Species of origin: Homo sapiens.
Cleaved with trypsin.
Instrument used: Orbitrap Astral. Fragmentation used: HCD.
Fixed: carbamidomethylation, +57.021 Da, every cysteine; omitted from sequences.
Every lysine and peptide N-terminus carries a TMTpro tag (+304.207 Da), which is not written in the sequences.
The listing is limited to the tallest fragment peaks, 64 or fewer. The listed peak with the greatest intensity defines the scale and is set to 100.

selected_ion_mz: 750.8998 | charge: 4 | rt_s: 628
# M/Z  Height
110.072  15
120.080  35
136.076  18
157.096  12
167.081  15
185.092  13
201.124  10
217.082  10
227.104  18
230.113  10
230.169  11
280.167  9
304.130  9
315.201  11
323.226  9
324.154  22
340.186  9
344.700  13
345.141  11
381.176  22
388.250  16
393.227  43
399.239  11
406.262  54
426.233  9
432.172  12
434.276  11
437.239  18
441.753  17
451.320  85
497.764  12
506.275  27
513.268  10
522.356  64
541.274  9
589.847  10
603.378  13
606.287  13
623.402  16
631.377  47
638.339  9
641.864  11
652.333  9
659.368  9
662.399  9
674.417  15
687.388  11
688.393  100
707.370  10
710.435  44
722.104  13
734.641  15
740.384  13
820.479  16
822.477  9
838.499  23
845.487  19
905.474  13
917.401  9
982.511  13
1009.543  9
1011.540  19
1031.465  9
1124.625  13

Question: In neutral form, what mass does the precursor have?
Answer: 2999.570 Da, obtained as 4 × (m/z − 1.00728).

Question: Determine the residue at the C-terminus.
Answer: Lysine, written K.

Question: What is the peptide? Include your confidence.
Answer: TPQGPPEIYSDTQFPSLQSTAK (confidence 99%)

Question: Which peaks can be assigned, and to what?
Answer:
m/z 451.320: y1
m/z 522.356: y2
m/z 623.402: y3
m/z 710.435: y4
m/z 838.499: y5
m/z 641.864: y9^2
m/z 406.262: b1
m/z 631.377: b3
m/z 688.393: b4
m/z 1011.540: b7
m/z 1124.625: b8
m/z 820.479: y5-H2O
m/z 603.378: a3
m/z 157.096: int. PS-CO
m/z 167.081: int. PS-H2O
m/z 185.092: int. PS
m/z 201.124: int. SL
m/z 217.082: int. DT
m/z 227.104: int. PE
m/z 230.113: int. TQ
m/z 324.154: int. PPE
m/z 340.186: int. PEI
m/z 345.141: int. DTQ
m/z 381.176: int. GPPE
m/z 426.233: int. PSLQ
m/z 432.172: int. SDTQ
m/z 437.239: int. PPEI
m/z 513.268: int. PSLQS
m/z 606.287: int. PQGPPE
m/z 120.080: imm(F)
m/z 136.076: imm(Y)

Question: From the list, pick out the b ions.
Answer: b1, b3, b4, b7 and b8.

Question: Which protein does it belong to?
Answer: Protein CDV3 homolog (CDV3, Q9UKY7), residues 182 to 203.